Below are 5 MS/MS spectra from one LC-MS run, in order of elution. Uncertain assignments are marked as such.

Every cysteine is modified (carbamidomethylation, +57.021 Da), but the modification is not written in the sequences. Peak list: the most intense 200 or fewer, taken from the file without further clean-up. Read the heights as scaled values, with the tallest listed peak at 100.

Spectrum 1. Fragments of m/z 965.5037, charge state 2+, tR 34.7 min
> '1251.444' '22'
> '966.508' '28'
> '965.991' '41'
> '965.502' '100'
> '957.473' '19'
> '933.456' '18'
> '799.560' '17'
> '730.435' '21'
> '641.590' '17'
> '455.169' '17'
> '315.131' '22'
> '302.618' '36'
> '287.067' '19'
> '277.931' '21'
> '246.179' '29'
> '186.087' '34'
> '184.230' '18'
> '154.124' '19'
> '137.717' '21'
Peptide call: NAEANADTKGLDTGNLVVK (60%)
Labelled peaks: 186.087 b2, 246.179 y2, 315.131 b3, 730.435 y7, 965.502 parent²⁺

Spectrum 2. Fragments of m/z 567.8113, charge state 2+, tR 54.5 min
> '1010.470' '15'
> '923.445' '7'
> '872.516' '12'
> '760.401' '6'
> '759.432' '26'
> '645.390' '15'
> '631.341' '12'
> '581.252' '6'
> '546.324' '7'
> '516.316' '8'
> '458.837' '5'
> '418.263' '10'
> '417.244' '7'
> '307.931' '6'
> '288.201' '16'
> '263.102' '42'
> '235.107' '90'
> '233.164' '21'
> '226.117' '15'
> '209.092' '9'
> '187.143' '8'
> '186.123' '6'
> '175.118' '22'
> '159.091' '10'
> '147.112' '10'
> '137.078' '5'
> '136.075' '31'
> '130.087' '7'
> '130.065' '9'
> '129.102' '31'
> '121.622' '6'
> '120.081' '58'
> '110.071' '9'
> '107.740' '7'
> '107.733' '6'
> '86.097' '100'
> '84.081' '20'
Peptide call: DFLNVQATVK (99%)
Elemental formula: C51H83N13O16
Calculated mass: 1133.6081 Da
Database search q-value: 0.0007
Protein: Coatomer subunit beta (ASPBRDRAFT_174744, A0A1L9UQ15)
Order not shown by the fragments: D1-F2, A7-V9
Labelled peaks: 84.081 imm(K-NH3), 86.097 imm(L/I), 120.081 imm(F), 129.102 y1-H2O, 130.087 y1-NH3, 147.112 y1, 235.107 a2, 263.102 b2, 418.263 y4, 546.324 y5, 645.390 y6, 759.432 y7, 872.516 y8

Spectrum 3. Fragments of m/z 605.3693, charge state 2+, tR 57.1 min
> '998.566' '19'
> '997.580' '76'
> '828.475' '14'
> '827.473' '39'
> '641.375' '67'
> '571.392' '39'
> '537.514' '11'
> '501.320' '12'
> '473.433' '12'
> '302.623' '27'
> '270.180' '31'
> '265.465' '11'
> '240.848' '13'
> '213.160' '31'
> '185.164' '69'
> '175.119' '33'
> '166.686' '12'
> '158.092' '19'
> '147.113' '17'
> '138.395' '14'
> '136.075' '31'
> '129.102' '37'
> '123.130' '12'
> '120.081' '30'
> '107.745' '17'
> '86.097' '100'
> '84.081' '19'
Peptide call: IVGLSVPLANAR (90%)
Elemental formula: C54H96N16O15
Calculated mass: 1208.7241 Da
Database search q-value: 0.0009
Protein: RNA helicase (ASPBRDRAFT_42964, A0A1L9UIZ0)
Order not shown by the fragments: I1-V2, S5-V6, P7-A11
Labelled peaks: 86.097 imm(L/I), 158.092 y1-NH3, 175.119 y1, 185.164 a2, 213.160 b2, 270.180 b3, 641.375 y6, 827.473 y8, 828.475 y8 13C, 997.580 y10

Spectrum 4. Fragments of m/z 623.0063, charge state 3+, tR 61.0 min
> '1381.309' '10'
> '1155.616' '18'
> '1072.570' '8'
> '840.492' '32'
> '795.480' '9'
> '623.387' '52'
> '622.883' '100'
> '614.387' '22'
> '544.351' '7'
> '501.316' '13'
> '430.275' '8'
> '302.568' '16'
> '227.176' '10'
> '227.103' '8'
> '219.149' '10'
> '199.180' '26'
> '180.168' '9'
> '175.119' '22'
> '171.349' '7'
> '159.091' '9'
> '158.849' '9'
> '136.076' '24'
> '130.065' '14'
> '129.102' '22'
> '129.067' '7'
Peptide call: LLANGDKWEPEIAAAIR (90%)
Elemental formula: C84H135N23O25
Calculated mass: 1865.9999 Da
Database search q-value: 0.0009
Protein: 4Fe-4S ferredoxin-type domain-containing protein (ASPBRDRAFT_155819, A0A1L9UGH1)
Order not shown by the fragments: A3-K7, W8-E9, P10-E11, A14-I16
Labelled peaks: 159.091 imm(W), 175.119 y1, 199.180 a2, 227.103 EP internal, 227.176 b2, 430.275 y4, 501.316 y5, 614.387 y6, 840.492 y8, 1155.616 y10

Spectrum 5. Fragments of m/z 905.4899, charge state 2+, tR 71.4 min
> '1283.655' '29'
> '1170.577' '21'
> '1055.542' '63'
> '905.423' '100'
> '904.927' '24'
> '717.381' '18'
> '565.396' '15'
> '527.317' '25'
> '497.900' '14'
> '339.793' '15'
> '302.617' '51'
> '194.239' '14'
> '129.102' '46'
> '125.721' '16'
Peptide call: VADKLIDPSSVSYIFR (60%)
Labelled peaks: 527.317 b5, 1055.542 y9, 1170.577 y10, 1283.655 y11

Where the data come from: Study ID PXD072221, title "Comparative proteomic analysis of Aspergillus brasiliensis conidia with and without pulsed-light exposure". Taxonomy: Aspergillus brasiliensis CBS 101740. Recorded for this sample: strain: CBS 101740; material: conidia; treatment: pulsed light; dose: 1.24 J/cm2. Protease: trypsin. Which instrument? Q Exactive HF.